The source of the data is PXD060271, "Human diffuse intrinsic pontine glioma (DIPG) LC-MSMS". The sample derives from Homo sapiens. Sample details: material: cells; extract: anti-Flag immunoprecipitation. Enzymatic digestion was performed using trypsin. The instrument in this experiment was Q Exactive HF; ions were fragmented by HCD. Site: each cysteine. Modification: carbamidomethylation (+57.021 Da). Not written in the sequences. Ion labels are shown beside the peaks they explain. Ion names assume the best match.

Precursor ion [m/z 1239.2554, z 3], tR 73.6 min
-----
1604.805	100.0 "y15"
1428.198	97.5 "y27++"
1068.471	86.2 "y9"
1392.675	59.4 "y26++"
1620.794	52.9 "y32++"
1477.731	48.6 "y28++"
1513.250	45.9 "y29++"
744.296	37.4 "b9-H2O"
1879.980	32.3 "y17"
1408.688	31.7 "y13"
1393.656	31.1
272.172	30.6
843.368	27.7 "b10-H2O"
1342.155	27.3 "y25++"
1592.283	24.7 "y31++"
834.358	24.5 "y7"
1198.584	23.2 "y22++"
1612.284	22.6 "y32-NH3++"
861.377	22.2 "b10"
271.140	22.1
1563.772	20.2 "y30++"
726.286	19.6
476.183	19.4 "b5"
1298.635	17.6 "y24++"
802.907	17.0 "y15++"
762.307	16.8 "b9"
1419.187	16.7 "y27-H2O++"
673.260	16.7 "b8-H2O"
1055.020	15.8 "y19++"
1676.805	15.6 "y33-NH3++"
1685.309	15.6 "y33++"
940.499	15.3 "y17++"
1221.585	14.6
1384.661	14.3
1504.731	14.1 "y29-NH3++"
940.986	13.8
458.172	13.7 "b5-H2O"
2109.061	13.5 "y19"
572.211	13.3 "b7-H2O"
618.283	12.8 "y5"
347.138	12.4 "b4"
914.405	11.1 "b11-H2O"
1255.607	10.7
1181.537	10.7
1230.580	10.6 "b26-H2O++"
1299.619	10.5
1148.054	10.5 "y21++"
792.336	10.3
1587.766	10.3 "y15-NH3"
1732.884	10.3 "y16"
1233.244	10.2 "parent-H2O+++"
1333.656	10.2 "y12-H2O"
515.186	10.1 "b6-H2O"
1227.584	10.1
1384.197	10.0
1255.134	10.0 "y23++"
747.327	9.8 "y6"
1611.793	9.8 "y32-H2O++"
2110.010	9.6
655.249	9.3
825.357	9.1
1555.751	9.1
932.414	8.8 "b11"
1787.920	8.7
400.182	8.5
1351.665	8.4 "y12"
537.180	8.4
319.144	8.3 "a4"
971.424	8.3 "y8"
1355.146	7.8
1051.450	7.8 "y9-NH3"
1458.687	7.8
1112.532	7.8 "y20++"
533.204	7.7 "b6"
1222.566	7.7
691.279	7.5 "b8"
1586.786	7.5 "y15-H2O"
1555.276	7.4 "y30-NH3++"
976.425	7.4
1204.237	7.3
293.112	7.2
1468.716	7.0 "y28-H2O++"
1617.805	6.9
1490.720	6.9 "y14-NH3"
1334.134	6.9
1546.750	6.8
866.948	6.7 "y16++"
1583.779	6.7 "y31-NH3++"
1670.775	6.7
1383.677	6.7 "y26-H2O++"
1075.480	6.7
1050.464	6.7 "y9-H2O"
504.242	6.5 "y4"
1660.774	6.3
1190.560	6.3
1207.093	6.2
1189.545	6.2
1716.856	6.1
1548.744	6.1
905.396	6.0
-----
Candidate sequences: {"TGGMEGGTAVATSSLTADNDFKPVGIGLPHSENNQDK": "high"}
Modified residues: none
Elemental formula: C155H247N45O59S
Backbone bonds with an ion: 26 of 36
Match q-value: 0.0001
Protein's organism: Homo sapiens